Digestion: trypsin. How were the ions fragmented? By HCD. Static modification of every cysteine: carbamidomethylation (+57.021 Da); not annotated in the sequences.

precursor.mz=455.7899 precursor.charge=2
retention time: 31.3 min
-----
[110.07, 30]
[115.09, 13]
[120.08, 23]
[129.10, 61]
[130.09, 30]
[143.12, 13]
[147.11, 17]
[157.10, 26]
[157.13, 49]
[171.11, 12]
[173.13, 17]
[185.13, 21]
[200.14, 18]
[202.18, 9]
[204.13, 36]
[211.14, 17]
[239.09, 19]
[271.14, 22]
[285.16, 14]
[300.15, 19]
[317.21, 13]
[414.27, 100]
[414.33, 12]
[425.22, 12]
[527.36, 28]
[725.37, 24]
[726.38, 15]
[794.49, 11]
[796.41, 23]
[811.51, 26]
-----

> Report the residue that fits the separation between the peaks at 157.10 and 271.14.
The gap comes to 114.04. The residue that fits is asparagine (N), residue mass 114.04.

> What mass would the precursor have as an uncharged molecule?
The calculation (m/z − 1.00728) × 2 returns 909.565 Da.

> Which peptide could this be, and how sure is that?
VGNILPIGK
Confidence in the match: 99%
Runners-up: none found

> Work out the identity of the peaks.
129.10 a2, 130.09 y1-17, 143.12 int(IG-28), 147.11 y1, 157.10 b2, 171.11 int(IG), 204.13 y2, 211.14 int(LP), 271.14 b3, 285.16 int(GNI), 317.21 y3, 414.27 y4, 527.36 y5, 794.49 y8-17, 811.51 y8

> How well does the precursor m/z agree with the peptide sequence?
A theoretical m/z of 455.7897 puts the error at +0.5 ppm.

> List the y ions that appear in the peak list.
y1, y2, y3, y4, y5 and y8.

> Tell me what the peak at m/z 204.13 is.
The ion y2 gives the peak at m/z 204.13; it corresponds to the last 2 residues (GK), charge 1+.

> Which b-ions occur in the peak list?
b2 and b3.